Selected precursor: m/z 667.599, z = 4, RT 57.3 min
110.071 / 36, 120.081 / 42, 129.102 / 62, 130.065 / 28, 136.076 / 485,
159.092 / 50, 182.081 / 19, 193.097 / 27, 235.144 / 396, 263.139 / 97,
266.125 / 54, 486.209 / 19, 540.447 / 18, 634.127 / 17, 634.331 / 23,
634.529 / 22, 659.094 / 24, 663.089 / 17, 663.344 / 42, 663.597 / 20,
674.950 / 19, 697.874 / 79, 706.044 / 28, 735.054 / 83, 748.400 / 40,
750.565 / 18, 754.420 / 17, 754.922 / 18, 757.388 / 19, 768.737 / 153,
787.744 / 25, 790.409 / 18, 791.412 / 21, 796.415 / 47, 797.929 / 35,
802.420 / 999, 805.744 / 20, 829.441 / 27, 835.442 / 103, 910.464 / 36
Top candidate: YVTTSTRTYSLGSALRPSTSRSLY
Probability correct: 0.90
Modified residues: none
Share of listed intensity explained: 80%
Source protein: Vimentin (VIM, P08670)
Position in protein: 30-53
Species: Homo sapiens
Fragment matches:
110.071 / 36 <unknown>, 120.081 / 42 <unknown>, 129.102 / 62 <unknown>, 130.065 / 28 <unknown>, 136.076 / 485 <imm Y>,
159.092 / 50 <unknown>, 182.081 / 19 <y_1>, 193.097 / 27 <unknown>, 235.144 / 396 <a_2>, 263.139 / 97 <b_2>,
266.125 / 54 <unknown>, 486.209 / 19 <unknown>, 540.447 / 18 <unknown>, 634.127 / 17 <unknown>, 634.331 / 23 <unknown>,
634.529 / 22 <unknown>, 659.094 / 24 <unknown>, 663.089 / 17 <unknown>, 663.344 / 42 <prec-NH3^4>, 663.597 / 20 <prec-NH3^4 iso1>,
674.950 / 19 <unknown>, 697.874 / 79 <y_13^2>, 706.044 / 28 <y_19^3>, 735.054 / 83 <y_20^3>, 748.400 / 40 <unknown>,
750.565 / 18 <unknown>, 754.420 / 17 <y_14^2>, 754.922 / 18 <y_14^2 iso1>, 757.388 / 19 <unknown>, 768.737 / 153 <y_21^3>,
787.744 / 25 <unknown>, 790.409 / 18 <unknown>, 791.412 / 21 <b_7-H2O>, 796.415 / 47 <unknown>, 797.929 / 35 <y_15^2>,
802.420 / 999 <y_22^3>, 805.744 / 20 <unknown>, 829.441 / 27 <b_23^3>, 835.442 / 103 <y_23^3>, 910.464 / 36 <b_8>

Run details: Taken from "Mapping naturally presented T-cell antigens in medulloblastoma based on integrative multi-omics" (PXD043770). The sample was taken from Homo sapiens. The sample: material: brain tumor tissue; clinical group: medulloblastoma; extract: HLA class II immunoprecipitation (Tü39 and L243). Note that the peptides were measured with no protease digestion. For these measurements the instrument was Orbitrap Fusion Lumos and fragmentation was done by HCD.